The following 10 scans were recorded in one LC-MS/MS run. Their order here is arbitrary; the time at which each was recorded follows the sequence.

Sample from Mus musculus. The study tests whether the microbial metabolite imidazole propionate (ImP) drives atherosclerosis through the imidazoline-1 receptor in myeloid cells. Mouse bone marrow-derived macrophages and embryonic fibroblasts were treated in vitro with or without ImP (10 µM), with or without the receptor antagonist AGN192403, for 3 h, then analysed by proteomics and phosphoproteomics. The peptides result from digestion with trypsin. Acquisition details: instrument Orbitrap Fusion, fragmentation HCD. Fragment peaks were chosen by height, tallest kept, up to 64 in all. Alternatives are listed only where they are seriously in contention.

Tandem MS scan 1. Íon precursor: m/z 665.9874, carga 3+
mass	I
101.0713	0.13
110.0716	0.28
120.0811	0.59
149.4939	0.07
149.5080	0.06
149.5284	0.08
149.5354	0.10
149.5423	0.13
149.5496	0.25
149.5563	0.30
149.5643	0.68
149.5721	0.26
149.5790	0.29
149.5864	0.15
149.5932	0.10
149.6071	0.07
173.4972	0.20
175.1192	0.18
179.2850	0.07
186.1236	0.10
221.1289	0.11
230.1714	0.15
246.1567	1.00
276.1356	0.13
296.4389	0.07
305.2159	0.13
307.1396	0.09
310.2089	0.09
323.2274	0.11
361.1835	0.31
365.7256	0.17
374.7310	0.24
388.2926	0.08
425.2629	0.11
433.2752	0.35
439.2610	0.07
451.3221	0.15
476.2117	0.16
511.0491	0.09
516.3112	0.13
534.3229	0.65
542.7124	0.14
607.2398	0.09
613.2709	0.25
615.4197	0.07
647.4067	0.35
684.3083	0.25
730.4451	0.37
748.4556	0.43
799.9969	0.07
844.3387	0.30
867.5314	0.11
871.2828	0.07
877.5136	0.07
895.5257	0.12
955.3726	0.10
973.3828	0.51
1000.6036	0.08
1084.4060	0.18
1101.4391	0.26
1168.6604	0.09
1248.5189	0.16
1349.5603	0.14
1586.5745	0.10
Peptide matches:
* [TMTpro]-QTITFQEC[Carbamidomethyl]AHDDAR | 0.99
Fragment annotation:
101.0713 → imm. Q
110.0716 → imm. H
120.0811 → imm. F
175.1192 → y1
246.1567 → y2
276.1356 → FQ internal
305.2159 → intact tag
307.1396 → y5++
361.1835 → y3
433.2752 → b1
476.2117 → y4
516.3112 → b2-H2O
534.3229 → b2
542.7124 → y9-NH3++
613.2709 → y5
647.4067 → b3
684.3083 → y6
730.4451 → b4-H2O
748.4556 → b4
844.3387 → y7
867.5314 → a5
877.5136 → b5-H2O
895.5257 → b5
955.3726 → y8-H2O
973.3828 → y8
1084.4060 → y9-NH3
1101.4391 → y9
1248.5189 → y10
1349.5603 → y11
tR = 48.0 min

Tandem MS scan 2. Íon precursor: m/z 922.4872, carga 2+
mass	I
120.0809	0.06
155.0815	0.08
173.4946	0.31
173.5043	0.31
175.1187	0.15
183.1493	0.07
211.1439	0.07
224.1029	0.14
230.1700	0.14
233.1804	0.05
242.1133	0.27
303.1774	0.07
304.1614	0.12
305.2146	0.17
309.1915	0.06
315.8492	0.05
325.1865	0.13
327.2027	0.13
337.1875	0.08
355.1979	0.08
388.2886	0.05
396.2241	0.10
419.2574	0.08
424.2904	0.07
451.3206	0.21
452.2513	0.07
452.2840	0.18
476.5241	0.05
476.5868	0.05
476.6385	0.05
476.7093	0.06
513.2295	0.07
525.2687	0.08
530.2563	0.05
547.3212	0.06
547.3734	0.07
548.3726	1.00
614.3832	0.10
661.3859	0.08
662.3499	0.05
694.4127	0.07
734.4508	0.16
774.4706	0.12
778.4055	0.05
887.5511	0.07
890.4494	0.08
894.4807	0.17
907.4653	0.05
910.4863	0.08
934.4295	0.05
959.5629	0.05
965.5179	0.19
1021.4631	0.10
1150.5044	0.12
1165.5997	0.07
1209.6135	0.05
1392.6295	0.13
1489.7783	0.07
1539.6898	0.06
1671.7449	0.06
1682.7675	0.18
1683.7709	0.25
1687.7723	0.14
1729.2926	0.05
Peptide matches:
* PGSLPLNAEAC[Carbamidomethyl]WPK[TMTpro] | 0.99
Fragment annotation:
155.0815 → b2
224.1029 → b3-H2O
242.1133 → b3
305.2146 → intact tag
325.1865 → PLN internal
327.2027 → a4
337.1875 → b4-H2O
355.1979 → b4
396.2241 → PLNA internal
451.3206 → y1
452.2513 → b5
525.2687 → PLNAE internal
547.3212 → b6-H2O
548.3726 → y2
662.3499 → b7-NH3
734.4508 → y3
894.4807 → y4
965.5179 → y5
1165.5997 → y7
1489.7783 → y10
tR = 155.3 min

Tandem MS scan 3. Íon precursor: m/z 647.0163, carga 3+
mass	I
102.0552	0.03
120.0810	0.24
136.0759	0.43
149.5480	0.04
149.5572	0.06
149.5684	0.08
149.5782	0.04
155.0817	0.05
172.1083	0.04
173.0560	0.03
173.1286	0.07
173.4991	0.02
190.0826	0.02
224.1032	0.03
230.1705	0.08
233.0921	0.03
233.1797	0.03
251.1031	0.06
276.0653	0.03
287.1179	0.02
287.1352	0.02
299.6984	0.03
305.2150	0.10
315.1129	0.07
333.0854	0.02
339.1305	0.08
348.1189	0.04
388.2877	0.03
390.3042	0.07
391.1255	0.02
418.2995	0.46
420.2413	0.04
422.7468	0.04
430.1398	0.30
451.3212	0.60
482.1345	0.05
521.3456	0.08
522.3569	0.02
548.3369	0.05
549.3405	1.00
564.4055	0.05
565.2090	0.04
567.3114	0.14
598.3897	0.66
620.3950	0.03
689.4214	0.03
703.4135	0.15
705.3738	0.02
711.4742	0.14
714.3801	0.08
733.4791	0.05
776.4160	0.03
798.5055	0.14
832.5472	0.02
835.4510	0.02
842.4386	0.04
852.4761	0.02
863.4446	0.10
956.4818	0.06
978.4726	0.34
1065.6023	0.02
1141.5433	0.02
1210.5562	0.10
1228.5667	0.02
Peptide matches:
* [TMTpro]-LMPGC[Carbamidomethyl]DYSLFK[TMTpro] | 0.99
Fragment annotation:
120.0810 → imm. F
136.0759 → imm. Y
155.0817 → PG internal
233.0921 → YS-H2O internal
251.1031 → YS internal
276.0653 → C[Carbamidomethyl]D internal
299.6984 → y2++
305.2150 → intact tag
315.1129 → PGC[Carbamidomethyl] internal
333.0854 → GC[Carbamidomethyl]D internal
390.3042 → a1
418.2995 → b1
430.1398 → PGC[Carbamidomethyl]D internal
451.3212 → y1
521.3456 → a2
549.3405 → b2
598.3897 → y2
703.4135 → b4
711.4742 → y3
798.5055 → y4
835.4510 → a5
863.4446 → b5
978.4726 → b6
1141.5433 → b7
1210.5562 → b8-H2O
1228.5667 → b8
tR = 235.3 min

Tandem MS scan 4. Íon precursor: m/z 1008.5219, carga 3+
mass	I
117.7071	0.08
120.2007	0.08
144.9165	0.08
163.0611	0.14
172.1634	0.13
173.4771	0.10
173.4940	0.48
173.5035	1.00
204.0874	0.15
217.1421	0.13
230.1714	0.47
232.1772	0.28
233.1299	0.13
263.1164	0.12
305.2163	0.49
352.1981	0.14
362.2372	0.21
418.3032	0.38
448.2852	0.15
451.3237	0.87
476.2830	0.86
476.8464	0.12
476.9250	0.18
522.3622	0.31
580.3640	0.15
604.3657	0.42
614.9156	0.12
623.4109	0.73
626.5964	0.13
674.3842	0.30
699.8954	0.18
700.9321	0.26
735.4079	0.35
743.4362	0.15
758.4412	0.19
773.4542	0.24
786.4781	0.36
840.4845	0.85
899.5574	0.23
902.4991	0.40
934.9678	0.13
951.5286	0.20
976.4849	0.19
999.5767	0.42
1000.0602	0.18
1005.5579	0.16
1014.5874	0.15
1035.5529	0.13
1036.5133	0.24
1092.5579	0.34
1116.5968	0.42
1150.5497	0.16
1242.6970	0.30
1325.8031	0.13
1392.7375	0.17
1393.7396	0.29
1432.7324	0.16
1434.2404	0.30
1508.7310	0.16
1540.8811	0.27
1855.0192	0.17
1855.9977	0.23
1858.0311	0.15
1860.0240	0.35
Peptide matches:
* [TMTpro]-LGEMWN[Deamidated]NTAADDK[TMTpro]QPYEK[TMTpro] | 0.95
Fragment annotation:
305.2163 → intact tag
418.3032 → b1
451.3237 → y1
580.3640 → y2
604.3657 → b3
700.9321 → y6++
735.4079 → b4
743.4362 → y3
758.4412 → y7++
773.4542 → DK[TMTpro]QP internal
840.4845 → y4
951.5286 → y5-NH3
1036.5133 → b6
1092.5579 → b14++
1150.5497 → b7
1508.7310 → b11
1855.9977 → y11-H2O
tR = 166.0 min

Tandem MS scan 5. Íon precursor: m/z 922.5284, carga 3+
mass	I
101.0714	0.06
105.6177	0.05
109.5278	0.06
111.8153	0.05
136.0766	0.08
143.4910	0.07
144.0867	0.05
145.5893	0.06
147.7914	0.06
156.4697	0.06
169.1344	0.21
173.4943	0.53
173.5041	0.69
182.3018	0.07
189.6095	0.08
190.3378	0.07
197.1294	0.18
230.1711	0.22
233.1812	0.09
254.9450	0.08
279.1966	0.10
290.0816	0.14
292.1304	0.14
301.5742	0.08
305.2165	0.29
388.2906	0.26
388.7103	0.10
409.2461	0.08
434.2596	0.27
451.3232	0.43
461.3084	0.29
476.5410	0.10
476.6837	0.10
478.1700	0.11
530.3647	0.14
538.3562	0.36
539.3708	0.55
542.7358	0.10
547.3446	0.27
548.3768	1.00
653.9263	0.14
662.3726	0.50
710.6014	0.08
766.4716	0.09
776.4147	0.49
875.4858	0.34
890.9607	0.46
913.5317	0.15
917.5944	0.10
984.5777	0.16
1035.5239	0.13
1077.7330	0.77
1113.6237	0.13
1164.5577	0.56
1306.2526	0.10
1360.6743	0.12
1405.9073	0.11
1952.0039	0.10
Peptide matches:
* [TMTpro]-ELN[Deamidated]NVC[Carbamidomethyl]EPVVTQPK[TMTpro]PK[TMTpro] | 0.98
Fragment annotation:
101.0714 → imm. Q
169.1344 → PV-CO internal
197.1294 → PV internal
290.0816 → C[Carbamidomethyl]E internal
305.2165 → intact tag
434.2596 → b1
451.3232 → y1
530.3647 → y2-H2O
539.3708 → y4++
547.3446 → b2
548.3768 → y2
653.9263 → y6++
662.3726 → b3
776.4147 → b4
875.4858 → b5
1035.5239 → b6
1077.7330 → y4
1164.5577 → b7
1360.6743 → b9
1405.9073 → y7
tR = 118.1 min

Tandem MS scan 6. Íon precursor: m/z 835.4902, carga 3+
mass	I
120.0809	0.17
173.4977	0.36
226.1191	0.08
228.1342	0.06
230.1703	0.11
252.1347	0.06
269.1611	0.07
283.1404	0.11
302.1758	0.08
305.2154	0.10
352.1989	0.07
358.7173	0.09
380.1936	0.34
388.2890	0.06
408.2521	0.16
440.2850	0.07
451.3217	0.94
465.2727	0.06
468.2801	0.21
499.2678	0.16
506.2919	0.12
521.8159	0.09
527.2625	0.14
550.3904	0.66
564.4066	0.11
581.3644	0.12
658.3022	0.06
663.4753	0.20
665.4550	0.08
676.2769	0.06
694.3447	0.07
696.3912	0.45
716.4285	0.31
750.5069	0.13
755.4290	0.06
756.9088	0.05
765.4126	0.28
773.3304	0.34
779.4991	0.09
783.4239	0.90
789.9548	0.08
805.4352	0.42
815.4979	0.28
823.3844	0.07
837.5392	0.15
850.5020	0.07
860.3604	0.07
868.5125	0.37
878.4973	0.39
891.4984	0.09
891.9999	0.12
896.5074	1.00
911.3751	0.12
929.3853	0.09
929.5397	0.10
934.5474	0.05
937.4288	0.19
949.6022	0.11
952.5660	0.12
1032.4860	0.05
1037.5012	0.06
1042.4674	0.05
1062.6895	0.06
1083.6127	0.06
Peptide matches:
* [TMTpro]-SGGPLVNLDGEVIGINTLK[TMTpro] | 0.99
Fragment annotation:
305.2154 → intact tag
451.3217 → y1
506.2919 → b3
564.4066 → y2
665.4550 → y3
716.4285 → b5
779.4991 → y4
815.4979 → b6
929.5397 → b7
949.6022 → y6
1062.6895 → y7
tR = 276.4 min

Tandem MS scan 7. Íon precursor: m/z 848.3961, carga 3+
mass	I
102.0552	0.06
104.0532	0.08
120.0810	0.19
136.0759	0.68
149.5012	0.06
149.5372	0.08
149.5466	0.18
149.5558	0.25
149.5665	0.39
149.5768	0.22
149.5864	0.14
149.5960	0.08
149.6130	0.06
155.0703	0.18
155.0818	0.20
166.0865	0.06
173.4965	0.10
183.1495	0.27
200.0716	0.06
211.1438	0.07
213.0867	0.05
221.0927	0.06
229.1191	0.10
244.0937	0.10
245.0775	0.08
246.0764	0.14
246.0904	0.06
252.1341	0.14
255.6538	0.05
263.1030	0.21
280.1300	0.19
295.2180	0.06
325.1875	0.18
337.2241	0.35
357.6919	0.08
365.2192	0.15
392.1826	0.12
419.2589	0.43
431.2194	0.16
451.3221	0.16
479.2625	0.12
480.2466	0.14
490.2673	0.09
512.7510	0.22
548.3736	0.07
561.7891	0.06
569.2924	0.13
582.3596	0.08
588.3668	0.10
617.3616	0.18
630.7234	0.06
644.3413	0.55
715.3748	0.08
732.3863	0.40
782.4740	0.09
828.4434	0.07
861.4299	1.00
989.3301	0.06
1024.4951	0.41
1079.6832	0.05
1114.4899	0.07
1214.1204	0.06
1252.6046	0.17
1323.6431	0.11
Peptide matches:
* [TMTpro]-NPTDEYLDAMMNEAPGPINF | 0.99
Fragment annotation:
102.0552 → imm. E
104.0532 → imm. M
120.0810 → imm. F
136.0759 → imm. Y
155.0818 → PG internal
166.0865 → y1
183.1495 → PI-CO internal
211.1438 → PI internal
229.1191 → LD internal
244.0937 → NE internal
245.0775 → DE internal
246.0904 → MN internal
252.1341 → PGP internal
263.1030 → y2-NH3
280.1300 → y2
325.1875 → PIN internal
365.2192 → PGPI internal
392.1826 → YLD internal
419.2589 → b1
479.2625 → PGPIN internal
490.2673 → y4
617.3616 → b3
644.3413 → y6
715.3748 → y7
732.3863 → b4
861.4299 → b5
1024.4951 → b6
1252.6046 → b8
1323.6431 → b9
tR = 355.1 min

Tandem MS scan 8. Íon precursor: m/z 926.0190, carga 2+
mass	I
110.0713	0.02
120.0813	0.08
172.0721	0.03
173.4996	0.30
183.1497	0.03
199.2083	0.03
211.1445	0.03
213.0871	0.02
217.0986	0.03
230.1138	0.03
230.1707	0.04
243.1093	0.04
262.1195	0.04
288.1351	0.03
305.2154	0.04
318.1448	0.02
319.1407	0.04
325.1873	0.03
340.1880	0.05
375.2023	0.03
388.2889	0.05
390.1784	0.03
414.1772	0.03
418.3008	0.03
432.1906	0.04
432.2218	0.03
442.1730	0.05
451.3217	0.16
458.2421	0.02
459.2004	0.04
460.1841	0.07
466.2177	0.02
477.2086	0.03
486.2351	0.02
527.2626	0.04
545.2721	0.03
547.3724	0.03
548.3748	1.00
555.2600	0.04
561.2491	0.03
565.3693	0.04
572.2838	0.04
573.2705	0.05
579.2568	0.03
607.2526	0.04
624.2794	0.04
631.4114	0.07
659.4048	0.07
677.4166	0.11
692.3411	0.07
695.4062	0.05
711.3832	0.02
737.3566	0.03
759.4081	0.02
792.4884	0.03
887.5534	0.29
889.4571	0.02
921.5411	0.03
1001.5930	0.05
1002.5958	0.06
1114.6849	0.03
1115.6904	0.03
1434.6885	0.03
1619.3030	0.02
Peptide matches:
* FSAGNFLINPLEPK[TMTpro] | 0.99
Fragment annotation:
120.0813 → imm. F
172.0721 → GN internal
183.1497 → PL-CO internal
211.1445 → PL internal
217.0986 → b2-H2O
243.1093 → AGN internal
262.1195 → NF internal
288.1351 → b3-H2O
305.2154 → intact tag
319.1407 → GNF internal
325.1873 → INP internal
340.1880 → PLE internal
375.2023 → NFL internal
390.1784 → AGNF internal
432.2218 → GNFL internal
451.3217 → y1
459.2004 → b5-H2O
460.1841 → b5-NH3
477.2086 → b5
548.3748 → y2
607.2526 → b6-NH3
624.2794 → b6
659.4048 → y3-H2O
677.4166 → y3
737.3566 → b7
887.5534 → y5
1001.5930 → y6
1002.5958 → y6 M+1
1114.6849 → y7
1115.6904 → y7 M+1
tR = 253.3 min

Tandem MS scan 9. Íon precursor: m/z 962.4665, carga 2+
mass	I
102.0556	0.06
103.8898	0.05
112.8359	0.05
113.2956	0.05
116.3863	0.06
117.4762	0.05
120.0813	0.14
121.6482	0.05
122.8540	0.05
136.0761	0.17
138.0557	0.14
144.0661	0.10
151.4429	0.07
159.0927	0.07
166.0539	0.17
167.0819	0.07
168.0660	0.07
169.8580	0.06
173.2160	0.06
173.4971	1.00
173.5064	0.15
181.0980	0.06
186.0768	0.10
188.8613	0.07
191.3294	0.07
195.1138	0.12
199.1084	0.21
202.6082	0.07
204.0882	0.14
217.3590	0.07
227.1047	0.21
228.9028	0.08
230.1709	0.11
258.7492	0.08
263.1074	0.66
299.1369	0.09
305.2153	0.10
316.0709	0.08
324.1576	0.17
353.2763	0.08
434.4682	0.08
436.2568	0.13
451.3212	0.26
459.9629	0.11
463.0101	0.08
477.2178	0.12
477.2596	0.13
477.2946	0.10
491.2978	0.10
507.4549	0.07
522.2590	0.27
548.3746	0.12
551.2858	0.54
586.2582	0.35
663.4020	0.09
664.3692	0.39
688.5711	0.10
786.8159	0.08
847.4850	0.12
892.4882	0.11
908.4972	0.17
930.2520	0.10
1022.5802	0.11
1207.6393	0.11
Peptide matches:
* [TMTpro]-MDIPFLGEMPPEPM[Oxidation] | 0.99
Fragment annotation:
102.0556 → imm. E
120.0813 → imm. F
166.0539 → y1
199.1084 → y2-CH4SO
263.1074 → y2
305.2153 → intact tag
324.1576 → PPE internal
436.2568 → b1
522.2590 → y5-CH4SO
551.2858 → b2
586.2582 → y5
664.3692 → b3
908.4972 → b5
1207.6393 → b8
tR = 344.3 min

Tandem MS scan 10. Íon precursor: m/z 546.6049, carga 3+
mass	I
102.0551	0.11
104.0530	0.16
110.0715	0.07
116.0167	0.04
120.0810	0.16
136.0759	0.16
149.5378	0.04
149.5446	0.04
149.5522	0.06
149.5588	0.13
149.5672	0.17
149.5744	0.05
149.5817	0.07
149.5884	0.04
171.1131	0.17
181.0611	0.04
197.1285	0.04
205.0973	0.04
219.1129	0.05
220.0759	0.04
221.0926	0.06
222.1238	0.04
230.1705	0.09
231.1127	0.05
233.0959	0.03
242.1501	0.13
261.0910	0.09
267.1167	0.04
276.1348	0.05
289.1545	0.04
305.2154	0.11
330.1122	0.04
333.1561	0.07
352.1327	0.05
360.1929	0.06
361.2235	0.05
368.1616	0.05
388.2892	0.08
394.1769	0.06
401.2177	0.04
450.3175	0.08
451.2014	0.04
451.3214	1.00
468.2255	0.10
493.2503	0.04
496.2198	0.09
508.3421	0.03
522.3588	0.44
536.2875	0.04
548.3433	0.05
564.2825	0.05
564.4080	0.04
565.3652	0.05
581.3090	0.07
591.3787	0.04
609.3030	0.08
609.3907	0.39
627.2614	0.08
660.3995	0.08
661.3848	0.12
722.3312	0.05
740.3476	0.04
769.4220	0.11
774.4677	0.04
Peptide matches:
* IGAFGYMEC[Carbamidomethyl]SAK[TMTpro] | 0.99
Fragment annotation:
102.0551 → imm. E
104.0530 → imm. M
120.0810 → imm. F
136.0759 → imm. Y
171.1131 → b2
205.0973 → FG internal
219.1129 → AF internal
221.0926 → GY internal
233.0959 → ME-CO internal
242.1501 → b3
261.0910 → ME internal
276.1348 → GAF internal
305.2154 → intact tag
333.1561 → GAFG internal
352.1327 → GYM internal
368.1616 → FGY internal
451.3214 → y1
522.3588 → y2
581.3090 → a6
591.3787 → y3-H2O
609.3030 → b6
609.3907 → y3
722.3312 → b7-H2O
740.3476 → b7
769.4220 → y4
tR = 113.2 min